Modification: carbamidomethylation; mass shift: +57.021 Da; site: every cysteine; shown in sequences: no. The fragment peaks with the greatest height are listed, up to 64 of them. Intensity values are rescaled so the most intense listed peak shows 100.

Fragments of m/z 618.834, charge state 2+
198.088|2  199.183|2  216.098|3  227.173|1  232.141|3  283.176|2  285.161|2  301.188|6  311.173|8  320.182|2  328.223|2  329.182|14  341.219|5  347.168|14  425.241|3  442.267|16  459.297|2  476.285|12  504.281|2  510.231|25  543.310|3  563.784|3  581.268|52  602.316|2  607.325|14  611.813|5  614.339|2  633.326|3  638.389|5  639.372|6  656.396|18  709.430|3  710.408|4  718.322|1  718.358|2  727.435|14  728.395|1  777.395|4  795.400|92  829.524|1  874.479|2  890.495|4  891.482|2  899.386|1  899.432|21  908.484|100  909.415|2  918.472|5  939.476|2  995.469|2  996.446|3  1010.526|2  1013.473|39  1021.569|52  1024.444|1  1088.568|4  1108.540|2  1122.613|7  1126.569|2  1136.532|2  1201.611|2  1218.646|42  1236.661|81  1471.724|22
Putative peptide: NTILK(+86.04)AYDGR
Conf.: highly likely
Also possible: none in contention
Elemental formula: C54H89N15O18 | Calculated monoisotopic mass: 1235.6510 Da | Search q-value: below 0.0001 | Taxon: Mus musculus | Precursor neutral mass: 1235.653 Da | Order not fixed by the main ion series: G9-R10
Marked peaks: 198.088 is b2-H2O; 216.098 is b2; 232.141 is y2; 301.188 is a3; 311.173 is b3-H2O; 328.223 is int. LK(+86.04); 329.182 is b3; 347.168 is y3; 425.241 is b4-NH3; 442.267 is b4; 510.231 is y4; 581.268 is y5; 638.389 is b5-H2O; 639.372 is b5-NH3; 656.396 is b5; 709.430 is b6-H2O; 710.408 is b6-NH3; 727.435 is b6; 777.395 is y6-H2O; 795.400 is y6; 890.495 is b7; 908.484 is y7; 1021.569 is y8; 1122.613 is y9; 1236.661 is parent

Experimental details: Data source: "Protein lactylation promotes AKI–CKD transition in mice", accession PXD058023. Sampled organism(s): Mus musculus. Experimental condition: material: kidney. Enzyme: trypsin. The instrument in this experiment was timsTOF Pro. Peaks come from MaxQuant's processed lists, in which most multiply charged fragments are given as 1+.